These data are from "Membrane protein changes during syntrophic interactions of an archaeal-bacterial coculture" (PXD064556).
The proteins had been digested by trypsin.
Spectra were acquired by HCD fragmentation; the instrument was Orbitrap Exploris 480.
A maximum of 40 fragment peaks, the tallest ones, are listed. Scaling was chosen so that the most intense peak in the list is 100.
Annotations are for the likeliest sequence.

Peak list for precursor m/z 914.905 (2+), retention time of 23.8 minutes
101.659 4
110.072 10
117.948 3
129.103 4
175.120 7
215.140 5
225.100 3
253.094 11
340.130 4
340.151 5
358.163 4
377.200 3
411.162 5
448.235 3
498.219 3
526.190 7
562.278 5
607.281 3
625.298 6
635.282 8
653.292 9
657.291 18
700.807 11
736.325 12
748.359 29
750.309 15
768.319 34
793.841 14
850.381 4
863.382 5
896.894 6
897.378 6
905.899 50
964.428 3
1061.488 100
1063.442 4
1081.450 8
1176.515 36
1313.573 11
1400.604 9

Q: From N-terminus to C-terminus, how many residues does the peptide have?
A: Its length is 16 residues.

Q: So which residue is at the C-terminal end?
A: Arginine (R)

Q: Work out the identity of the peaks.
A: y1+ +R 175.120, y3+ +AM 377.200, y4+ +A 448.235, y5+ +N 562.278, y6+ +W 748.359, y7+ +D 863.382, y8+ +T 964.428, y9+ +P 1061.488, y10+ +D 1176.515, y11+ +H 1313.573, y11++ 657.291, y12+ +S 1400.604, y12++ 700.807, y13++ +A 736.325, y14++ +D 793.841, y15++ +I 850.381, b3+ +EID 358.163, b6+ +ASH 653.292, b7+ +D 768.319, b10+ +PTD 1081.450, b3-H2O+ 340.151, b5-H2O+ 498.219, b6-H2O+ 635.282, b7-H2O+ 750.309, b10-H2O+ 1063.442, a2+ 215.140, a6+ 625.298, prec-H2O++ 905.899, SH internal 225.100, HD internal 253.094, DASH internal 411.162, imm. H 110.072

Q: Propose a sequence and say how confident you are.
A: EIDASHDPTDWNAAMR
Confidence: 0.99
Runners-up: -

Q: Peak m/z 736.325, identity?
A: The annotation at m/z 736.325 is y13++, which stands for the last 13 residues (ASHDPTDWNAAMR), charge 2+.

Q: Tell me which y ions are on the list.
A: y1, y3, y4, y5, y6, y7, y8, y9, y10, y11, y12, y13, y14 and y15.

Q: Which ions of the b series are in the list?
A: b3, b6, b7 and b10.